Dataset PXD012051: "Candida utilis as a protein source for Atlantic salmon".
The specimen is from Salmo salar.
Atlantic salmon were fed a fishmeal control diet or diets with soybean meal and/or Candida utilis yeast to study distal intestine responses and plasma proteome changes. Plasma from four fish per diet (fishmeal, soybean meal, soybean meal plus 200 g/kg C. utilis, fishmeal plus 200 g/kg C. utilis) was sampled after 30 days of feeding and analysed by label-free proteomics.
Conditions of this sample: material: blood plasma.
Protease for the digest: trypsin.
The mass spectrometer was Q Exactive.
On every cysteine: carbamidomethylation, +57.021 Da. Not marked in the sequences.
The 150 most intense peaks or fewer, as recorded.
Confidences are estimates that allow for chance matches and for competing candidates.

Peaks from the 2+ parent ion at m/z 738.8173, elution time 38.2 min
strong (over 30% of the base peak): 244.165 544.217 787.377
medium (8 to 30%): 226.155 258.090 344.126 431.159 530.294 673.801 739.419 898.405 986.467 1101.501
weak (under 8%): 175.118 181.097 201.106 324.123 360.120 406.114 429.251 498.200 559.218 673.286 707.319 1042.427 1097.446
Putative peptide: MPM[Oxidation]DAQPCTGQPK
P(correct): 0.70
Close rivals: M[Oxidation]PMDAQPCTGQPK (prob. 0.30)
The peaks do not settle the modification site.
Species: Salmo salar; Observed mass: 1475.620 Da
Fragment assignments (first sequence):
- a_2+, 201.106
- y_2-H2O+, 226.155
- y_2+, 244.165
- int PC, 258.090
- int PM[Oxidation]D, 360.120
- y_4+, 429.251
- int PM[Oxidation]DA, 431.159
- b_5-CH4SO+, 498.200
- y_5+, 530.294
- int PCTGQ, 544.217
- int PM[Oxidation]DAQ, 559.218
- y_7+, 787.377
- y_8-NH3+, 898.405
- y_9+, 986.467
- y_10+, 1101.501